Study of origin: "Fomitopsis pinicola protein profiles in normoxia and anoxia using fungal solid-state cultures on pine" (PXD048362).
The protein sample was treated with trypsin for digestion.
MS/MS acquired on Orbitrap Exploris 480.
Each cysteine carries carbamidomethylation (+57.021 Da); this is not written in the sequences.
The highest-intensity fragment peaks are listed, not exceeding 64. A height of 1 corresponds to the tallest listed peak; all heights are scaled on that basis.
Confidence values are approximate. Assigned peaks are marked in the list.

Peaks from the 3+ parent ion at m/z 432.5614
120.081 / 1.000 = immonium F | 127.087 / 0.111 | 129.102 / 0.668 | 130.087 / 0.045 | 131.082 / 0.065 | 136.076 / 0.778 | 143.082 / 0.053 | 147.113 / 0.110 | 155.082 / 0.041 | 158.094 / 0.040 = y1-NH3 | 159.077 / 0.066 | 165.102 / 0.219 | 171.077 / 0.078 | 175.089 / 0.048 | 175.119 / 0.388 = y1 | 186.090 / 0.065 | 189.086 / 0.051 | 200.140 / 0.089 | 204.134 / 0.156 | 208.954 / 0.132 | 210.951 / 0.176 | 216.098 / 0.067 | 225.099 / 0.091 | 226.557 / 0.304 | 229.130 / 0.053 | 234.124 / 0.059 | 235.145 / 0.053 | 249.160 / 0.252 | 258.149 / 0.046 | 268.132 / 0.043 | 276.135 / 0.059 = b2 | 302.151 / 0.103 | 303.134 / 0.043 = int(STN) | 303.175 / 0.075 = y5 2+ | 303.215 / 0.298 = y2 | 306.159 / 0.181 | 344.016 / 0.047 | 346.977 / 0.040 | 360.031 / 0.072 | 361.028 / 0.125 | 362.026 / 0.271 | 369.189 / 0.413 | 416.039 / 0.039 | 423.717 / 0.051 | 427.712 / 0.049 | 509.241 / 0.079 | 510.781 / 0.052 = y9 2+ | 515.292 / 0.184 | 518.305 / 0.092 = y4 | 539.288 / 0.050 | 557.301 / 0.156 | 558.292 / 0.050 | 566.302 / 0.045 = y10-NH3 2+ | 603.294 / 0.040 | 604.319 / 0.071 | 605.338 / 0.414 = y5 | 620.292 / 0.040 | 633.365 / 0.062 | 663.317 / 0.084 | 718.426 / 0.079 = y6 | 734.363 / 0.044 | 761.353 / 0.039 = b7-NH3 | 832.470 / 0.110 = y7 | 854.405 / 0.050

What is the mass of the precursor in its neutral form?
The expression (m/z − 1.00728) × 3 evaluates to 1294.662 Da.

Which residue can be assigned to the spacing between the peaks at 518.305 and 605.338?
A gap of 87.033 fits serine (S), residue mass 87.032.

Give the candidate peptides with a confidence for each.
FQSTNISTNKR
How sure: 0.99

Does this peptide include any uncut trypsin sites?
The peptide has 1, after K10.

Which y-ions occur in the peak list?
y1, y2, y4, y5, y6, y7 and y9.